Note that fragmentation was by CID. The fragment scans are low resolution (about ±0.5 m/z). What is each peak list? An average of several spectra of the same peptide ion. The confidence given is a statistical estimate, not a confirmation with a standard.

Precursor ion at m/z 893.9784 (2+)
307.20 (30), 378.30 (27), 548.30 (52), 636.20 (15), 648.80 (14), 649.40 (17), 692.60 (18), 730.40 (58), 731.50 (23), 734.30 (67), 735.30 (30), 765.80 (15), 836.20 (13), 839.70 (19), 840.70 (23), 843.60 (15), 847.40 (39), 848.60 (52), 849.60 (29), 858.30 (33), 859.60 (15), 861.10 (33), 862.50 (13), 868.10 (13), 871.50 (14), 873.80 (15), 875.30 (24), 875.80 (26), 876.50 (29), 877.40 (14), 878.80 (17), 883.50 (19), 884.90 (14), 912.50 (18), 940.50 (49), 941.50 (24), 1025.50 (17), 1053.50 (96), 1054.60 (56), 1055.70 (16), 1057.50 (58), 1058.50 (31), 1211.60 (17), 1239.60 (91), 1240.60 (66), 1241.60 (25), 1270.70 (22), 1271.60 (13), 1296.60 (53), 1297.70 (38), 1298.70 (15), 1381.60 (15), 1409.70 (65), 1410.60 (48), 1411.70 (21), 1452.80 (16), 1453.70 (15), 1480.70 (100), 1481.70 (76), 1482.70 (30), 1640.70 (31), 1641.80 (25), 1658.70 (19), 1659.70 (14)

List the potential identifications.
C[+39.9949]IFLGRPILWGLAC[+57.0215]K (almost certain, 99%)

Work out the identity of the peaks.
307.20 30 y2
378.30 27 y3
548.30 52 y5
636.20 15 n/a
648.80 14 b11(2+)
649.40 17 n/a
692.60 18 y12(2+)
730.40 58 b6
731.50 23 b6+i
734.30 67 y6
735.30 30 y6+i
765.80 15 y13(2+)
836.20 13 n/a
839.70 19 n/a
840.70 23 n/a
843.60 15 n/a
847.40 39 y7
848.60 52 n/a
849.60 29 n/a
858.30 33 n/a
859.60 15 n/a
861.10 33 n/a
862.50 13 n/a
868.10 13 n/a
871.50 14 n/a
873.80 15 n/a
875.30 24 n/a
875.80 26 n/a
876.50 29 n/a
877.40 14 n/a
878.80 17 n/a
883.50 19 n/a
884.90 14 precursor-H2O(2+)
912.50 18 n/a
940.50 49 b8
941.50 24 b8+i
1025.50 17 a9
1053.50 96 b9
1054.60 56 b9+i
1055.70 16 n/a
1057.50 58 y9
1058.50 31 y9+i
1211.60 17 a10
1239.60 91 b10
1240.60 66 b10+i
1241.60 25 n/a
1270.70 22 y11
1271.60 13 y11+i
1296.60 53 b11
1297.70 38 b11+i
1298.70 15 n/a
1381.60 15 n/a
1409.70 65 b12
1410.60 48 b12+i
1411.70 21 n/a
1452.80 16 a13
1453.70 15 n/a
1480.70 100 b13
1481.70 76 b13+i
1482.70 30 n/a
1640.70 31 b14
1641.80 25 b14+i
1658.70 19 n/a
1659.70 14 n/a